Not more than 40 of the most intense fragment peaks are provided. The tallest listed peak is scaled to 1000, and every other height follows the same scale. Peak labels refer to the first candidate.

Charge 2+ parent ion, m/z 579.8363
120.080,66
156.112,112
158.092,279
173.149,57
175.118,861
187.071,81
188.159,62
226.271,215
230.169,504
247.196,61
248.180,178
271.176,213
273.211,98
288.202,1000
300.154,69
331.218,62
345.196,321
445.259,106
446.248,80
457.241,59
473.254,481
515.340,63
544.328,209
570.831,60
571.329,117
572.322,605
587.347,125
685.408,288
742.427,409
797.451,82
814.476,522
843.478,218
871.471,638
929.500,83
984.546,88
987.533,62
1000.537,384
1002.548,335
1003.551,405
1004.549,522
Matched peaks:
175.118,y(1)+
288.202,y(2)+
587.347,y(5)+
814.476,y(7)+
345.196,b(1)+
473.254,b(2)+
572.322,b(3)+
685.408,b(4)+
742.427,b(5)+
871.471,b(6)+
984.546,b(7)+
158.092,y(1)-NH3+
271.176,y(2)-NH3+
457.241,y(4)-NH3+
797.451,y(7)-NH3+
445.259,a(2)+
544.328,a(3)+
843.478,a(6)+
570.831,parent-H2O++
187.071,int GE
300.154,int LGE
230.169,whole tag
Proposed peptide: [TMT6plex]-DQVLGELR
Match confidence: confident
Mods: a TMT 6/10/11-plex tag on the N-terminus
Precursor error: -2.3 ppm
Organism: Homo sapiens
Stretches of unproven order: none

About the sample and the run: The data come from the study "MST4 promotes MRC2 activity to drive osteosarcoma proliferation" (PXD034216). The sample was taken from Homo sapiens. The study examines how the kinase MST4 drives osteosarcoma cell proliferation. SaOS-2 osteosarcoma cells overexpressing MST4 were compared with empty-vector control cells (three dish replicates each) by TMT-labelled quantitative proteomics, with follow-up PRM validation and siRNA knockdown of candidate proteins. Conditions of this sample: strain: SaOS-2; material: osteosarcoma cells; tmt mix: MST4 overexpression and empty vector control, three replicates each. Protein cleavage by trypsin. Instrument: Orbitrap Fusion (fragmentation by HCD).